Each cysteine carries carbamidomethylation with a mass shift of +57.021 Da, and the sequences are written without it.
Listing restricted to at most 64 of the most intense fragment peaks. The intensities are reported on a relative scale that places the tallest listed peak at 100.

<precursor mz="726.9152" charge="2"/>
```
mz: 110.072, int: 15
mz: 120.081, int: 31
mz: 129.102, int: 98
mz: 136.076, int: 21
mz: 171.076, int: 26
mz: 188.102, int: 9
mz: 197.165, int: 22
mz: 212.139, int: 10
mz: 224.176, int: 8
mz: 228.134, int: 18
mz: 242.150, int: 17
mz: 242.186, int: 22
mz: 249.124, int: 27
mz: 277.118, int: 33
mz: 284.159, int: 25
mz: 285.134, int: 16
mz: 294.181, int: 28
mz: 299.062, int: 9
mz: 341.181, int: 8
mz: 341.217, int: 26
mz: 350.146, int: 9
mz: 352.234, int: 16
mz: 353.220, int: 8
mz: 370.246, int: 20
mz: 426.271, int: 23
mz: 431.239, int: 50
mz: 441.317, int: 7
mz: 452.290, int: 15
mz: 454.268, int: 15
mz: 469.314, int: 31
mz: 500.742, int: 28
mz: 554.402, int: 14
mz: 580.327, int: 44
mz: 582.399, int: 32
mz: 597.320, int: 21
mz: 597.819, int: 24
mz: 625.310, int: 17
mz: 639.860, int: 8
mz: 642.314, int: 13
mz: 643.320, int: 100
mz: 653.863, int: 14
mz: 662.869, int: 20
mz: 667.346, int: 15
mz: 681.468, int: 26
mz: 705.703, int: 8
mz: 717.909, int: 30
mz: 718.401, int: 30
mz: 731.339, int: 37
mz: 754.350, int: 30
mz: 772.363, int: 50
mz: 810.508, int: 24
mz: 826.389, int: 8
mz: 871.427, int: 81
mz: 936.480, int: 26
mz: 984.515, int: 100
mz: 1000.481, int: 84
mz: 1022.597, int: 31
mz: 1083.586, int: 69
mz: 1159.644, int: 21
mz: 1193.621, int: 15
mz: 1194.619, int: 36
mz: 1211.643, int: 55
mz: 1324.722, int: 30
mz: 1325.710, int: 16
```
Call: KIQVLVEPDHFK [very high]
Modifications: none; Calculated mass: 1451.8136 Da; Error: +1.5 ppm; Backbone bonds with an ion: 10 of 11; Protein match: Galectin-3 (LGALS3, P17931); Position in protein: 199-210; Protein's organism: Homo sapiens
Ion assignments: 643.320 y5 | 984.515 y8 | 129.102 y1-H2O | 871.427 y7 | 1083.586 y9 | 1211.643 y10 | 772.363 y6 | 431.239 y3 | 580.327 b10++ | 1194.619 y10-NH3 | 582.399 b5 | 120.081 imm F | 469.314 b4 | 1022.597 b9 | 717.909 p-H2O++ | 754.350 y6-H2O | 1324.722 y11 | 718.401 p-NH3++ | 294.181 y2 | 341.217 int(IQV) | 681.468 b6 | 810.508 b7 | 597.819 y10-NH3++ | 242.186 b2 | 1159.644 b10 | 597.320 y10-H2O++ | 662.869 y11++ | 370.246 b3 | 228.134 int(QV) | 242.150 int(IQ) | 625.310 y5-H2O | 352.234 b3-H2O | 285.134 int(HF) | 1193.621 y10-H2O | 452.290 b4-NH3 | 110.072 imm H | 554.402 a5 | 653.863 b11++ | 350.146 int(PDH) | 224.176 b2-H2O | 353.220 b3-NH3 | 441.317 a4

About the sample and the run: The material is from Homo sapiens. Ion dissociation was performed by HCD.